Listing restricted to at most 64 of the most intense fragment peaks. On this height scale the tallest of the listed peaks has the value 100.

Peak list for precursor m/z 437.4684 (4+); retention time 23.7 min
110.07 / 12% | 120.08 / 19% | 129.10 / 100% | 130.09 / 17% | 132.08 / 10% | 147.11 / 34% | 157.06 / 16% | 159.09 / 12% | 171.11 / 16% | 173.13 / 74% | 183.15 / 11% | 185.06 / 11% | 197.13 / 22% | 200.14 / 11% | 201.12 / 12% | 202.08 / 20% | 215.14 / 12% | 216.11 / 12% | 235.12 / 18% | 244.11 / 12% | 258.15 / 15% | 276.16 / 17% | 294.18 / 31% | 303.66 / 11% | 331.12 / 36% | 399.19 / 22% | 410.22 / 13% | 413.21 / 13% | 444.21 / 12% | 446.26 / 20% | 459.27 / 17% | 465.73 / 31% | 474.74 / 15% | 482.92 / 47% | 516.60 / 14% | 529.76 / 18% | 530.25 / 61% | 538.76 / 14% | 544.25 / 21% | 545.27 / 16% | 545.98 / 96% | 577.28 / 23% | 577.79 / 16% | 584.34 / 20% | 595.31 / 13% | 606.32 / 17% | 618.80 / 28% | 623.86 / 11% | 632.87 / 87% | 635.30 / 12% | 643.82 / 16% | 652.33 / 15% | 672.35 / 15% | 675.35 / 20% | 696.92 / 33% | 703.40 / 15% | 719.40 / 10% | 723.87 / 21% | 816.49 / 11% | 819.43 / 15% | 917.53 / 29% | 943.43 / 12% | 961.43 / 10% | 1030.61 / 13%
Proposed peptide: SNEINLQEFKMHEK (99%)
Formula: C75H119N21O25S
Calculated monoisotopic mass: 1745.8407 Da
Mass error: +2.2 ppm
Bond coverage: 12 of 13
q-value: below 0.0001
Protein: Small ribosomal subunit protein uS15 (rpsO, B2UNB0)
Protein's organism: Akkermansia muciniphila
Observed mass: 1745.844 Da
Order not fixed by the main ion series: S1-N2
Peak identities:
110.07 / 12% <imm. H> | 120.08 / 19% <imm. F> | 129.10 / 100% <y_1-H2O> | 130.09 / 17% <y_1-NH3> | 132.08 / 10% <none> | 147.11 / 34% <y_1> | 157.06 / 16% <none> | 159.09 / 12% <none> | 171.11 / 16% <none> | 173.13 / 74% <none> | 183.15 / 11% <none> | 185.06 / 11% <b_2-NH3> | 197.13 / 22% <none> | 200.14 / 11% <none> | 201.12 / 12% <none> | 202.08 / 20% <b_2> | 215.14 / 12% <none> | 216.11 / 12% <none> | 235.12 / 18% <none> | 244.11 / 12% <none> | 258.15 / 15% <y_2-H2O> | 276.16 / 17% <y_2> | 294.18 / 31% <none> | 303.66 / 11% <none> | 331.12 / 36% <b_3> | 399.19 / 22% <none> | 410.22 / 13% <y_6 2+> | 413.21 / 13% <y_3> | 444.21 / 12% <b_4> | 446.26 / 20% <none> | 459.27 / 17% <none> | 465.73 / 31% <y_7-H2O 2+> | 474.74 / 15% <y_7 2+> | 482.92 / 47% <none> | 516.60 / 14% <none> | 529.76 / 18% <y_8-H2O 2+> | 530.25 / 61% <y_8-NH3 2+> | 538.76 / 14% <y_8 2+> | 544.25 / 21% <y_4> | 545.27 / 16% <none> | 545.98 / 96% <none> | 577.28 / 23% <none> | 577.79 / 16% <none> | 584.34 / 20% <none> | 595.31 / 13% <y_9 2+> | 606.32 / 17% <none> | 618.80 / 28% <none> | 623.86 / 11% <none> | 632.87 / 87% <none> | 635.30 / 12% <none> | 643.82 / 16% <y_10-NH3 2+> | 652.33 / 15% <y_10 2+> | 672.35 / 15% <y_5> | 675.35 / 20% <none> | 696.92 / 33% <none> | 703.40 / 15% <none> | 719.40 / 10% <none> | 723.87 / 21% <none> | 816.49 / 11% <none> | 819.43 / 15% <y_6> | 917.53 / 29% <none> | 943.43 / 12% <none> | 961.43 / 10% <none> | 1030.61 / 13% <none>
Further peaks fit a co-eluting peptide: LGWKPHITLEKGLEK, charge 4, m/z 438.01; its peaks: b_2 171.11, y_4 446.26, y_6 703.40, b_6 719.40, y_7 816.49, y_8 917.53

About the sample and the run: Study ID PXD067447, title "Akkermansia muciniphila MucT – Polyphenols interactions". In terms of species, the sample is from Akkermansia muciniphila ATCC BAA-835. Conditions of this sample: strain: MucT (ATCC BAA-835); material: cells; medium: basal medium; treatment: vehicle control; time: 12 h. The peptides come from proteins digested with trypsin. Instrument: Orbitrap Exploris 480; fragmentation: HCD.